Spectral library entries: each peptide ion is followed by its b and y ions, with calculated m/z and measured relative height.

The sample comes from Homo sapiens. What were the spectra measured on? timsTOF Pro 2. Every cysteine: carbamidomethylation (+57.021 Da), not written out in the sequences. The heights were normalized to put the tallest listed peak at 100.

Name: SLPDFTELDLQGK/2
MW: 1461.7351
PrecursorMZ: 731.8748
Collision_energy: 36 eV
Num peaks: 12
332.193 67 y3
445.277 67 y4
560.304 79 y5
661.319 75 b6
673.388 83 y6
802.430 59 y7
903.446 72 b8
903.478 23 y8
1050.547 73 y9
1131.557 42 b10
1165.573 100 y10
1262.626 58 y11

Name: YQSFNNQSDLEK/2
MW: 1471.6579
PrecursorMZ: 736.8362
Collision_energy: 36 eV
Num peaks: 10
276.155 53 y2
292.129 100 b2
379.161 64 b3
504.266 47 y4
526.230 56 b4
591.298 67 y5
833.400 48 y7
947.443 46 y8
1094.511 43 y9
1181.543 65 y10

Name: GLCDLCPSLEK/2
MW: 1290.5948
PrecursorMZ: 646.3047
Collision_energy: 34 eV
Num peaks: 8
331.143 67 b3
446.170 90 b4
476.271 52 y4
573.324 93 y5
733.355 55 y6
846.439 100 y7
961.466 28 y8
1121.497 42 y9

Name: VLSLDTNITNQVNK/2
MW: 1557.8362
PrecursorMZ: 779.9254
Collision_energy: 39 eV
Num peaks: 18
261.156 27 y2
300.192 43 b3
360.224 49 y3
413.276 36 b4
488.283 43 y4
528.303 36 b5
602.326 100 y5
629.350 31 b6
703.373 46 y6
743.393 58 b7
816.457 37 y7
856.477 51 b8
930.500 70 y8
957.525 27 b9
1031.548 18 y9
1146.575 31 y10
1259.659 50 y11
1346.691 45 y12

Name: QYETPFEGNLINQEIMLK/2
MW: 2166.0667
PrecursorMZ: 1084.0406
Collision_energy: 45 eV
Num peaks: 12
292.129 55 b2
391.237 47 y3
421.172 77 b3
504.321 51 y4
522.219 100 b4
633.364 45 y5
766.341 69 b6
875.466 66 y7
895.383 12 b7
988.550 40 y8
1292.616 18 b11
1645.862 15 y14

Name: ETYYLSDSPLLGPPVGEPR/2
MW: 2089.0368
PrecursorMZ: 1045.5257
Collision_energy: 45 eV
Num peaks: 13
394.161 92 b3
458.236 72 y4
557.224 60 b4
670.308 85 b5
751.410 100 y7
808.431 92 y8
872.367 92 b7
921.515 30 y9
1131.652 87 y11
1169.536 61 b10
1218.684 15 y12
1333.711 71 y13
1420.743 58 y14

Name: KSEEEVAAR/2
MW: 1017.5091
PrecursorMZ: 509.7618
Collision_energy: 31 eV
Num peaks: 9
345.177 100 b3
416.262 69 y4
474.219 45 b4
545.304 60 y5
603.262 50 b5
674.347 99 y6
773.368 73 b7
803.389 83 y7
890.421 40 y8

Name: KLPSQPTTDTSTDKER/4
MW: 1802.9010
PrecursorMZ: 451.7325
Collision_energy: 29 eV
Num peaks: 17
242.186 16 b2
368.185 100 y6²⁺
426.271 9 b4
432.257 48 y3
547.283 39 y4
554.330 39 b5
577.270 39 y10²⁺
625.797 57 y11²⁺
648.331 53 y5
733.342 28 y13²⁺
735.363 73 y6
752.430 38 b7
836.411 81 y7
838.410 39 y15²⁺
951.438 10 y8
1052.485 46 y9
1153.533 47 y10

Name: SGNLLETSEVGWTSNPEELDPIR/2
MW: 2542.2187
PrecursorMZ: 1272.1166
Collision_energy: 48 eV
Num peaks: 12
385.256 98 y3
500.283 49 y4
613.367 59 y5
614.314 46 b6
715.362 50 b7
968.505 41 y8
1030.505 56 b10
1082.548 45 y9
1087.527 51 b11
1270.627 43 y11
1273.606 100 b12
1513.728 44 y13

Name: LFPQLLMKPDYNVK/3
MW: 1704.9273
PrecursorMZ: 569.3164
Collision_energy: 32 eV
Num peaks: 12
368.187 51 y6²⁺
432.235 40 y7²⁺
523.287 50 y4
599.355 32 b5
610.839 61 y10²⁺
638.314 34 y5
674.868 50 y11²⁺
723.395 100 y12²⁺
735.367 98 y6
863.462 34 y7
994.503 21 y8
1107.587 19 y9

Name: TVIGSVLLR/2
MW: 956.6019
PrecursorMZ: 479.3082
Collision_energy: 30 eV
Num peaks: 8
314.207 21 b3
371.229 16 b4
401.287 11 y3
500.355 20 y4
587.388 15 y5
644.409 89 y6
757.493 100 y7
856.561 10 y8

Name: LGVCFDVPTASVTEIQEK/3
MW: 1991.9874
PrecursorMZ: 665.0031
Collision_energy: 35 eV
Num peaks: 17
374.198 68 y6²⁺
430.212 40 b4
517.298 45 y4
577.280 79 b5
601.817 41 y11²⁺
646.341 96 y5
692.307 57 b6
747.388 100 y6
791.376 58 b7
846.457 38 y7
862.414 39 y15²⁺
933.489 50 y8
989.476 24 b9
1004.526 23 y9
1105.573 21 y10
1147.545 51 b11
1202.626 36 y11

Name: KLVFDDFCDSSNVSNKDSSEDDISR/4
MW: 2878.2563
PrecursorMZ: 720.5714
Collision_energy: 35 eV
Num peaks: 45
242.186 23 b2
262.151 18 y2
341.255 18 b3
375.235 18 y3
411.185 21 y7²⁺
433.226 14 b7²⁺
488.323 29 b4
490.262 47 y4
513.242 35 b8²⁺
570.755 24 b9²⁺
576.262 33 y10²⁺
603.350 22 b5
605.289 83 y5
614.271 21 b10²⁺
633.284 18 y11²⁺
657.787 16 b11²⁺
676.800 70 y12²⁺
714.809 17 b12²⁺
718.377 100 b6
726.334 58 y13²⁺
734.332 38 y6
764.343 25 b13²⁺
783.356 49 y14²⁺
821.364 20 y7
826.872 52 y15²⁺
865.445 73 b7
870.388 35 y16²⁺
908.396 35 y8
927.901 47 y17²⁺
928.928 11 b16²⁺
986.441 22 b17²⁺
1007.916 24 y18²⁺
1023.423 42 y9
1025.476 12 b8
1029.957 21 b18²⁺
1073.473 14 b19²⁺
1138.964 13 y20²⁺
1140.503 16 b9
1151.517 11 y10
1227.535 9 b10
1253.022 8 b22²⁺
1265.560 7 y11
1352.592 19 y12
1428.610 10 b12
1451.661 12 y13

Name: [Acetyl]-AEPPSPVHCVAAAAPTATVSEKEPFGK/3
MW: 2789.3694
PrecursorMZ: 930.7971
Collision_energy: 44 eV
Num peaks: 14
243.098 100 b2
340.150 98 b3
448.255 37 y4
577.298 81 y5
596.814 65 y11²⁺
629.798 69 b12²⁺
695.864 81 y13²⁺
705.393 91 y6
731.383 94 y14²⁺
834.436 59 y7
921.468 44 y8
1192.621 81 y11
1390.721 51 y13
1400.663 31 b14